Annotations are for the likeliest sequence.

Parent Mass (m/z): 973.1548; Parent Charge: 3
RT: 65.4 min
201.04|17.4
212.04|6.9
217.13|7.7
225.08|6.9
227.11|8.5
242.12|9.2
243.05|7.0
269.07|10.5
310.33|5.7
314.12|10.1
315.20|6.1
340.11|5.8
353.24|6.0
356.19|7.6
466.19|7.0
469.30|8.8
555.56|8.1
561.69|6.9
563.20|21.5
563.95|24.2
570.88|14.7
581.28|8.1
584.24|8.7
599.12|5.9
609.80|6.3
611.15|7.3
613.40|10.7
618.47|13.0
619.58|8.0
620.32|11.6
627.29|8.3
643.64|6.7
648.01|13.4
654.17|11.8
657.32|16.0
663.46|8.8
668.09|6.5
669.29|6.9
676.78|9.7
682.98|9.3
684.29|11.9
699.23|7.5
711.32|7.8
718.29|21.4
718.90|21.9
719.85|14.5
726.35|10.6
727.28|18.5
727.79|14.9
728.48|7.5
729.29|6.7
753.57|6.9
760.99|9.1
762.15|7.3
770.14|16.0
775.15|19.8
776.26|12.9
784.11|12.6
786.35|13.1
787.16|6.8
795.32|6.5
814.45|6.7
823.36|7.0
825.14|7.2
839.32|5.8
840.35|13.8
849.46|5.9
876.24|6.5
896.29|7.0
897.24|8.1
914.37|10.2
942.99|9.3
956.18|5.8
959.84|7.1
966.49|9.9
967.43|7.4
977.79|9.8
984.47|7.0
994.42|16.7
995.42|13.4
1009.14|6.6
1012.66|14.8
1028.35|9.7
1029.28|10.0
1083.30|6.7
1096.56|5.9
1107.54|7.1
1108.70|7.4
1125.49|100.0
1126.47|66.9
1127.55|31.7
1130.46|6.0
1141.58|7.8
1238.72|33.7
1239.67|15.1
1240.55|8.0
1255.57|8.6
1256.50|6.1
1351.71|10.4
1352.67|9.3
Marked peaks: 201.04 [b2], 269.07 [y2], 314.12 [b3], 356.19 [y3], 469.30 [y4], 563.20 [y10^2], 570.88 [b10^2], 584.24 [y5], 613.40 [b6], 676.78 [b12^2 or y12^2], 699.23 [y6], 718.29 [b13-H2O^2], 726.35 [b7], 727.28 [b13^2], 784.11 [b14^2], 786.35 [y7], 787.16 [y7+i], 840.35 [b15^2], 896.29 [y8-H2O], 914.37 [y8], 966.49 [b9-H2O], 967.43 [b9-H2O+i], 984.47 [b9], 1028.35 [y9], 1096.56 [y19^2], 1107.54 [y10-H2O], 1125.49 [y10], 1126.47 [y10+i], 1238.72 [y11 or y22^2], 1255.57 [b11], 1256.50 [b11+i], 1351.71 [y12]
What it could be:
1. AEIQGNLEERDPTILLPNQSDDISHL 99%
Molecular formula: C124H201N35O46
Monoisotopic mass: 2916.4465 Da
Matched intensity: 44%
Bonds covered: 19 of 25
Measured neutral mass: 2916.443 Da
Specificity: one end was not made by the enzyme
Order taken from the database: A1-E2, Q4-N6, P12-T13, H25-L26

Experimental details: Source species: Arabidopsis thaliana. Recorded for this sample: genotype: DCS6 overexpression (YFP tag); treatment: immunoprecipitation bait DCS6 (YFP tag). The peptides come from proteins digested with trypsin. Instrument: Orbitrap Fusion (fragmentation by HCD). Low-resolution MS/MS; allow 0.5 m/z on fragment masses.